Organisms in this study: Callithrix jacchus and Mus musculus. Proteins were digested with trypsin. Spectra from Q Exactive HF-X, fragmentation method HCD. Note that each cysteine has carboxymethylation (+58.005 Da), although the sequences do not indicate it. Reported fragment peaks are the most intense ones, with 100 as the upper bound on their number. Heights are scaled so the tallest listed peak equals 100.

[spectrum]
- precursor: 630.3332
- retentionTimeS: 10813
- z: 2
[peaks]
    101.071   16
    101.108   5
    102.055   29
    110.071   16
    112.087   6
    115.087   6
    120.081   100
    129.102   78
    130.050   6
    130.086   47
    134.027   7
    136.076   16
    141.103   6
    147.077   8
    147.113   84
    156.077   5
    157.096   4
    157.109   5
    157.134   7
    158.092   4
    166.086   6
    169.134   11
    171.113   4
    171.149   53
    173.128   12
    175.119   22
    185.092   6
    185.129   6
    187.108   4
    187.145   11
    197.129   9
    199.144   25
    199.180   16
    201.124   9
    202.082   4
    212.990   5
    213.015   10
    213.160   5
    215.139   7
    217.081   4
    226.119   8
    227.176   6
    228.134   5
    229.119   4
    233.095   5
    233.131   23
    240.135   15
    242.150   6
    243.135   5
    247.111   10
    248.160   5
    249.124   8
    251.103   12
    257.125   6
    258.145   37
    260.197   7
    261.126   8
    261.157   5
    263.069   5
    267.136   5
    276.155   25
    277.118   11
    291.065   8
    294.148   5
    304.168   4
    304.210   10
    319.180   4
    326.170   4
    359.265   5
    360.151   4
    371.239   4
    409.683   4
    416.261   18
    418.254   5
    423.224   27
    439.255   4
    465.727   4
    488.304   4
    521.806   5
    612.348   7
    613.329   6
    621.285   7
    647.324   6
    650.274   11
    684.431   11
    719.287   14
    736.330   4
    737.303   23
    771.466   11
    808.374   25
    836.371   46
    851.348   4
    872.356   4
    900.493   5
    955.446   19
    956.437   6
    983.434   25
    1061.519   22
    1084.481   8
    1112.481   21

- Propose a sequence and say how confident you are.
  VVCESPVEIVK - 99%

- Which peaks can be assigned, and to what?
  147.113 is y1 | 129.102 is y1-H2O | 171.149 is a2 | 130.086 is y1-NH3 | 102.055 is imm. E | 199.144 is b2 | 1061.519 is y9 | 771.466 is y7 | 684.431 is y6 | 101.108 is imm. K | 359.265 is y3 | 326.170 is int. PVE | 488.304 is y4 | 439.255 is int. PVEI

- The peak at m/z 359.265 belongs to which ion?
  m/z 359.265, ion y3, the last 3 residues (IVK), charge 1+.

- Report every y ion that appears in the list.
  y1, y3, y4, y6, y7 and y9.

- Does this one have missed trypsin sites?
  No site was missed.

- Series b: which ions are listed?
  b2.